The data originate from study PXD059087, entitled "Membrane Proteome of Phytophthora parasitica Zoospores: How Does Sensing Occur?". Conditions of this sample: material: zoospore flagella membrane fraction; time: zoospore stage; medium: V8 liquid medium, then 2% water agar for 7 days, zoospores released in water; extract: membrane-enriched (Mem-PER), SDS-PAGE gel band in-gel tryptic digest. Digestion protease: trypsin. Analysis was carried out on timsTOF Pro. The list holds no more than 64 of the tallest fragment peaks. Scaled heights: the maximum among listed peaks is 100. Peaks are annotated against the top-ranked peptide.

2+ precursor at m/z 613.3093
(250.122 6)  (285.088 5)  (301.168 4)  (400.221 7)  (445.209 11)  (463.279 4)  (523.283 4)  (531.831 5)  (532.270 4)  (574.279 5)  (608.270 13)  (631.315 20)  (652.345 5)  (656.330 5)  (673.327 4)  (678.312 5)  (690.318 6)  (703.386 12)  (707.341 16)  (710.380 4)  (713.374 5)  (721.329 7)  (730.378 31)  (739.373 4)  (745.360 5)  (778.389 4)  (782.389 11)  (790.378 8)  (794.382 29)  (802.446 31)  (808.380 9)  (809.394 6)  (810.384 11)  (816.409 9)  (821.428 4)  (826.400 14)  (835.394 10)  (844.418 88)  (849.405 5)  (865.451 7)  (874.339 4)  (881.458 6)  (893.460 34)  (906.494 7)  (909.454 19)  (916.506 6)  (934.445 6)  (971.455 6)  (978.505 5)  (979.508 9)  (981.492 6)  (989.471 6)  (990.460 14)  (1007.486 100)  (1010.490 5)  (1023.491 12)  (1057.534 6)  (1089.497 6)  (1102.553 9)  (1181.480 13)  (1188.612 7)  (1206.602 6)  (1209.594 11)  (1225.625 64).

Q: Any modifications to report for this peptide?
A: No.

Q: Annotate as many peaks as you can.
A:
y6: 652.345
y7 +S: 739.373
y8 +S: 826.400
b5: 400.221
b7 +SS: 574.279
b8 +G: 631.315
b9 +V: 730.378
b10 +N: 844.418
b11 +Y: 1007.486
y8-H2O: 808.380
y10-H2O: 978.505
b11-H2O: 989.471
b11-NH3: 990.460

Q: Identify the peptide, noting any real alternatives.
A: ATGAVSSGVNYVT
Assignment confidence: almost certain, 99%